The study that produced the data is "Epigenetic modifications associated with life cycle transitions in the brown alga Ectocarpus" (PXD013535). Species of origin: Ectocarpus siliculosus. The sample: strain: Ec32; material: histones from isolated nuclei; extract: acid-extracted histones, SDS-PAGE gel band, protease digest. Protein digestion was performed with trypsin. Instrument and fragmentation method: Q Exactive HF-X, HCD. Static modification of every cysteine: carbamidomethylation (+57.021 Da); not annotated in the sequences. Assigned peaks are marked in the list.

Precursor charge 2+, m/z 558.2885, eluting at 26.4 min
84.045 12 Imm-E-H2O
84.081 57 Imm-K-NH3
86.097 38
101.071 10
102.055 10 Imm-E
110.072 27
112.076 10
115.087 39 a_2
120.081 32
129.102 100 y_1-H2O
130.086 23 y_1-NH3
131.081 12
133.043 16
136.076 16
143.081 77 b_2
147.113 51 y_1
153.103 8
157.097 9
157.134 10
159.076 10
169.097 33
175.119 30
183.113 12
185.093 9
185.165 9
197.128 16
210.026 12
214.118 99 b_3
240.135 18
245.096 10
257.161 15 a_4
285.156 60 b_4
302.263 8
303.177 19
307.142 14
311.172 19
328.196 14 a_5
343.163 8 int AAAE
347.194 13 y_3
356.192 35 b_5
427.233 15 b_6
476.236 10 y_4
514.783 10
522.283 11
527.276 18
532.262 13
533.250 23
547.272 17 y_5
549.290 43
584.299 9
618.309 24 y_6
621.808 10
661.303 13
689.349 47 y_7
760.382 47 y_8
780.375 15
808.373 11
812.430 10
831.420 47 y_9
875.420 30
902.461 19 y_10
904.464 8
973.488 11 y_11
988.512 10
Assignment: AAAAAAAAAEAEK [99%]
Modifications: none | Formula: C46H78N14O18 | Theoretical neutral mass: 1114.5619 Da | Precursor mass error: +0.5 ppm | Cleavages seen: 10 of 12 | Neutral mass: 1114.562 Da